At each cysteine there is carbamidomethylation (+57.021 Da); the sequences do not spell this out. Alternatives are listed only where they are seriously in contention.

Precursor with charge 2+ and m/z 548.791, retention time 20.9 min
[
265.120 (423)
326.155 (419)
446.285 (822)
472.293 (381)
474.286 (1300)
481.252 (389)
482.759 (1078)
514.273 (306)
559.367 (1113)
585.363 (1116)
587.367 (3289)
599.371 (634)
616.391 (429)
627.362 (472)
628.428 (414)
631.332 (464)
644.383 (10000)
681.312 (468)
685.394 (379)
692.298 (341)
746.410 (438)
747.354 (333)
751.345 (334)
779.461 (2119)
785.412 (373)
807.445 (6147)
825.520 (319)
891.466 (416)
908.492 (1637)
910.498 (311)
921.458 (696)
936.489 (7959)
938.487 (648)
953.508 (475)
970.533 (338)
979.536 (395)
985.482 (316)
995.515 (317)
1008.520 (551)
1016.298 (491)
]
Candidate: RFGLLGYEAA
Confidence in the match: high, 98%
Modifications: none; Chemical formula: C51H77N13O14; Backbone bonds with an ion: 5 of 9; Neutral mass: 1095.567 Da; Residues whose order the peaks leave open: R1-L4
Peak labels:
[
265.120 (423) (?)
326.155 (419) (?)
446.285 (822) (a4)
472.293 (381) (?)
474.286 (1300) (b4)
481.252 (389) (?)
482.759 (1078) (?)
514.273 (306) (?)
559.367 (1113) (a5)
585.363 (1116) (?)
587.367 (3289) (b5)
599.371 (634) (?)
616.391 (429) (a6)
627.362 (472) (b6-NH3)
628.428 (414) (?)
631.332 (464) (?)
644.383 (10000) (b6)
681.312 (468) (?)
685.394 (379) (?)
692.298 (341) (?)
746.410 (438) (?)
747.354 (333) (?)
751.345 (334) (?)
779.461 (2119) (?)
785.412 (373) (?)
807.445 (6147) (b7)
825.520 (319) (?)
891.466 (416) (?)
908.492 (1637) (a8)
910.498 (311) (?)
921.458 (696) (?)
936.489 (7959) (b8)
938.487 (648) (?)
953.508 (475) (?)
970.533 (338) (?)
979.536 (395) (?)
985.482 (316) (?)
995.515 (317) (?)
1008.520 (551) (?)
1016.298 (491) (?)
]

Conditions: Proteolytic enzyme: trypsin. MS used: timsTOF Pro.